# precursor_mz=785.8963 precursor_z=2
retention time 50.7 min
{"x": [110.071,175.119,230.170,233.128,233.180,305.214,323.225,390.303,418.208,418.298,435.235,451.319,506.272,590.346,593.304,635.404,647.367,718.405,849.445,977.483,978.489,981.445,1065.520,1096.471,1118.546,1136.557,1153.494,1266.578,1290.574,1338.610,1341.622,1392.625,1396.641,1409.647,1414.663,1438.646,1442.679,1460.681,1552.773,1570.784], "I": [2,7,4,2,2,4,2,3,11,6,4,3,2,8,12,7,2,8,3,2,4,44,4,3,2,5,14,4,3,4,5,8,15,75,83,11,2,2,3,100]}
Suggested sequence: (tmtpro)-LGDGAMESAPYR (prob. 99%)
Modified residues: a TMTpro tag on the N-terminus; Elemental formula: C61[13C]7H108N16[15N]2O22S; Precursor mass error: -0.1 ppm; Bond coverage: 10 of 11; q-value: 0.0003; Protein's organism: Rattus norvegicus; Observed mass: 1569.778 Da
Peaks accounted for: 175.119: y1; 305.214: tag ion; 390.303: a1; 418.208: y3-NH3; 418.298: b1; 435.235: y3; 506.272: y4; 590.346: b3; 593.304: y5; 647.367: b4; 718.405: b5; 849.445: b6; 978.489: b7; 981.445: y9; 1065.520: b8; 1096.471: y10; 1118.546: b9-H2O; 1136.557: b9; 1153.494: y11; 1570.784: p

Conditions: The biological material was derived from Rattus norvegicus. Digestion protease: trypsin. The peptides were measured on Q Exactive HF.